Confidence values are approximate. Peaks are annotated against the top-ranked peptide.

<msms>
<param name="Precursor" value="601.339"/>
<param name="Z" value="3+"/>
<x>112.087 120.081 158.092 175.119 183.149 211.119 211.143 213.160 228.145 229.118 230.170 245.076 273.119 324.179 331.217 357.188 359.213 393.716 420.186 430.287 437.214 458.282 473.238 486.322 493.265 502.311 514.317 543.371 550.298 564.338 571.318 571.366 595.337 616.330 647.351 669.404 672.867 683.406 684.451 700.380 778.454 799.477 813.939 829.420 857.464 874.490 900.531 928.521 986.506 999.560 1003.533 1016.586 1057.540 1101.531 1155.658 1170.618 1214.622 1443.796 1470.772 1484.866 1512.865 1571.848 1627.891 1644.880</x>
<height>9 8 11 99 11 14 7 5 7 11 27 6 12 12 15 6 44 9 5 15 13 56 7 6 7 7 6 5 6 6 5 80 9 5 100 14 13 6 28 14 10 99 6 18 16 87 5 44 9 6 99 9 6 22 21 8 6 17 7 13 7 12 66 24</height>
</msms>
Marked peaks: 647.35 y5, 175.12 y1, 1003.53 y8, 799.48 b5, 874.49 y7, 571.37 b3, 1627.89 b12, 458.28 b2, 928.52 b6, 359.21 b1, 684.45 b4, 230.17 whole tag, 1101.53 y9-NH3, 1155.66 b8, 1443.80 y12, 857.46 y7-NH3, 331.22 a1, 430.29 a2, 672.87 y11(2+), 437.21 y3, 1484.87 a11, 324.18 y5(2+), 273.12 y2-NH3, 229.12 int. LD, 158.09 y1-NH3, 183.15 int. PL-CO, 595.34 precursor-H2O(3+), 986.51 y8-NH3, 112.09 immonium R-NH3, 393.72 y6-NH3(2+), 120.08 immonium F, 211.14 int. PL, 228.15 int. AR, 1512.87 b11, 493.27 y8-H2O(2+), 473.24 int. PLFD, 550.30 y4, 999.56 b7, 1214.62 y10-NH3, 245.08 int. DE, 683.41 b10(2+), 514.32 int. RPLF, 357.19 int. EAR, 616.33 y10(2+), 213.16 int. VL, 420.19 y3-NH3, 543.37 a3
Best candidate: [+229.1629]-EVLLDEARPLFDR (firm, 99%)
Chemical formula: C78[13C]4H133N20[15N]O24; Share of listed intensity explained: 87%; Backbone bonds with an ion: 12 of 12; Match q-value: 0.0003; Protein match: Deoxyhypusine hydroxylase (DOHH, A0A8C0RE17); Protein positions: 165-177; Precursor neutral mass: 1800.995 Da

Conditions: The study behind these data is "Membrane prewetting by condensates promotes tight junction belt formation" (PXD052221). The sample was sourced from Canis lupus familiaris. Time-resolved APEX2 proximity proteomics of ZO-1 in MDCK-II cells after a calcium switch, to follow how tight junction composition changes during belt assembly. Samples are compared with the calcium-depleted state (time zero) using TMT10plex labelling. APEX2 biotin-phenol labelling, SP3 digestion with trypsin, TMT10plex labelling, high-pH fractionation into 6 fractions, nanoLC on Orbitrap Fusion Lumos, data-dependent acquisition. Conditions of this sample: strain: MDCK-II. Cleaved with trypsin. Data acquired on Orbitrap Fusion Lumos.